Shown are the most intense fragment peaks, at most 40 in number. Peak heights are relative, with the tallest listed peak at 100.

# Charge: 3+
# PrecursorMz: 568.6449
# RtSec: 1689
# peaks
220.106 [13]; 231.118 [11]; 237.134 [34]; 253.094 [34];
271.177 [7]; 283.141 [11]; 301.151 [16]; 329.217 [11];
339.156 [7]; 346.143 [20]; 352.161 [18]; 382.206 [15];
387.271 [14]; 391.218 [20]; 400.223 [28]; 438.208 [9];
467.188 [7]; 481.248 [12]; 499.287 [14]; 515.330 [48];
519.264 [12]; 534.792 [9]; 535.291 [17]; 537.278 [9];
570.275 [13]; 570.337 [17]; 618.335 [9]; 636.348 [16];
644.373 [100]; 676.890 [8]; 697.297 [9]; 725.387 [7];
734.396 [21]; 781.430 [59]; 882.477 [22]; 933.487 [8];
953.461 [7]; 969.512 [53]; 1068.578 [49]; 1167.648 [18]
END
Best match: VHDGKVVSTHEQVLR, confident
Modifications: none | Bond coverage: 10 of 14 | Protein match: Keratin, type I cytoskeletal 14 (KRT14, P02533) | Residues: 455-469 | Protein's organism: Homo sapiens | Observed mass: 1702.913 Da | Termini: one end was not made by the enzyme
Fragment annotation:
* 237.13 = b2
* 253.09 = internal-HD
* 271.18 = y2-NH3
* 301.15 = internal-DGK
* 352.16 = b3
* 387.27 = y3
* 391.22 = y6++
* 438.21 = internal-HDGK
* 515.33 = y4
* 519.26 = b5-H2O
* 534.79 = y9++
* 537.28 = b5
* 618.34 = b6-H2O
* 636.35 = b6
* 644.37 = y5
* 676.89 = y12++
* 725.39 = y13-H2O++
* 734.40 = y13++
* 781.43 = y6
* 882.48 = y7
* 969.51 = y8
* 1068.58 = y9
* 1167.65 = y10

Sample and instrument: The sample was obtained from Arabidopsis thaliana. The sample: extract: IgG bead affinity purification, in-gel tryptic digest. Digested with trypsin. Mass spectrometer used: maXis.